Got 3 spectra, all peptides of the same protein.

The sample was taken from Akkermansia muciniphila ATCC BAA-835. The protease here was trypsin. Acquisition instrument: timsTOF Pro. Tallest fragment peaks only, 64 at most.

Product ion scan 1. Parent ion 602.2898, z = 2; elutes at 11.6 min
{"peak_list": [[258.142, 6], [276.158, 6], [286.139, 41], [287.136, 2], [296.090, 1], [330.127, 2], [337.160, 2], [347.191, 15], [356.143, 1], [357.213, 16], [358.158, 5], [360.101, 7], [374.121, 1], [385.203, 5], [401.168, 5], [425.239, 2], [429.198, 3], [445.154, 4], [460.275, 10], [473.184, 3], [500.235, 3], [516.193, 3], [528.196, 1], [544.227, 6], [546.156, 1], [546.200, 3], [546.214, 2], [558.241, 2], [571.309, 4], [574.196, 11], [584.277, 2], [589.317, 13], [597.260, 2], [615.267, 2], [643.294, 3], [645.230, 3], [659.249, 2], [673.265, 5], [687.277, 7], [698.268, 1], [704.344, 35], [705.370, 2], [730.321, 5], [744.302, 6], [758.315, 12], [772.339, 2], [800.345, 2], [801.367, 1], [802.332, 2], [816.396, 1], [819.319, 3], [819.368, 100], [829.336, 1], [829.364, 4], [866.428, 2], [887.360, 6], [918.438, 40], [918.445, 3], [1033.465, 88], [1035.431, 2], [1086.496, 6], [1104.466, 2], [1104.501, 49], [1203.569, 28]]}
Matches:
#1 VADVDDELAEK, 99%
Labelled peaks: 258.142 -> a3; 286.139 -> b3; 330.127 -> int. DVD; 347.191 -> y3; 357.213 -> a4; 358.158 -> int. DEL; 360.101 -> int. DDE; 385.203 -> b4; 401.168 -> int. ADVD; 429.198 -> int. DELA; 445.154 -> int. DVDD; 460.275 -> y4; 473.184 -> int. DDEL; 500.235 -> b5; 571.309 -> y5-H2O; 589.317 -> y5; 704.344 -> y6; 744.302 -> b7; 801.367 -> y7-H2O; 819.368 -> y7; 918.438 -> y8; 1033.465 -> y9; 1086.496 -> y10-H2O; 1104.501 -> y10; 1203.569 -> prec

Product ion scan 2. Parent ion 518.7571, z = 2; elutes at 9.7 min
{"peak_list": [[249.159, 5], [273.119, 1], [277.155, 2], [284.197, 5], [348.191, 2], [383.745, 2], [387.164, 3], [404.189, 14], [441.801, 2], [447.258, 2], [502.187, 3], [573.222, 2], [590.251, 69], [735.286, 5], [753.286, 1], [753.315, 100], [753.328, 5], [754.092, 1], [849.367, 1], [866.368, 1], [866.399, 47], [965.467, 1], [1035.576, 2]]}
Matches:
#1 AVIYADNDR, 99%
Labelled peaks: 249.159 -> int. IY-CO; 273.119 -> y2-NH3; 277.155 -> int. IY; 284.197 -> b3; 348.191 -> int. IYA; 387.164 -> y3-NH3; 404.189 -> y3; 447.258 -> b4; 502.187 -> y4-NH3; 573.222 -> y5-NH3; 590.251 -> y5; 753.315 -> y6; 849.367 -> y7-NH3; 866.399 -> y7; 965.467 -> y8

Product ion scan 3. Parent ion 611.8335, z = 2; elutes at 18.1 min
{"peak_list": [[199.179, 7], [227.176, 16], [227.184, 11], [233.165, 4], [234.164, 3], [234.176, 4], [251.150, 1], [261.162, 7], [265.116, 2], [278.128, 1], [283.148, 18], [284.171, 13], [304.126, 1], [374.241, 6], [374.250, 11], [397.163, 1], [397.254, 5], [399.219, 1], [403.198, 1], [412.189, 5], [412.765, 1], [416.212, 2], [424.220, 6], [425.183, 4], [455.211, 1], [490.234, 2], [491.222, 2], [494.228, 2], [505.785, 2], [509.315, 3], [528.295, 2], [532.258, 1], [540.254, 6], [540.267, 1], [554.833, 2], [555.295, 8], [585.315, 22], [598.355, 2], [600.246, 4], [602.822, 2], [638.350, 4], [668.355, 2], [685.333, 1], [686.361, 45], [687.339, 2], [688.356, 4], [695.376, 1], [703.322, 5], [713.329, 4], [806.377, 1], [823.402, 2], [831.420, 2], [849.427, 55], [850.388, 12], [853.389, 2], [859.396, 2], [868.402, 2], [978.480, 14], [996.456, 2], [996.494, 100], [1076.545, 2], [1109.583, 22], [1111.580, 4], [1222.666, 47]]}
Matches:
#1 ILFYTGMIHK, 99%
Labelled peaks: 199.179 -> a2; 227.176 -> b2; 251.150 -> int. IH; 265.116 -> int. YT; 284.171 -> y2; 374.241 -> b3; 397.254 -> y3; 403.198 -> int. TGMI; 416.212 -> y7-H2O++; 424.220 -> int. LFY; 490.234 -> y8-NH3++; 528.295 -> y4; 555.295 -> y9++; 585.315 -> y5; 602.822 -> prec-H2O++; 638.350 -> b5; 668.355 -> y6-H2O; 686.361 -> y6; 695.376 -> b6; 831.420 -> y7-H2O; 849.427 -> y7; 978.480 -> y8-H2O; 996.494 -> y8; 1076.545 -> b9; 1109.583 -> y9; 1222.666 -> prec

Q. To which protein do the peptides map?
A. Elongation factor G (fusA, B2UMU2).

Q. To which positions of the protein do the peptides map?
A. ILFYTGMIHK (37-46), AVIYADNDR (204-212), VADVDDELAEK (241-251).

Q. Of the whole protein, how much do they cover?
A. 30 of the 715 residues, or 4%.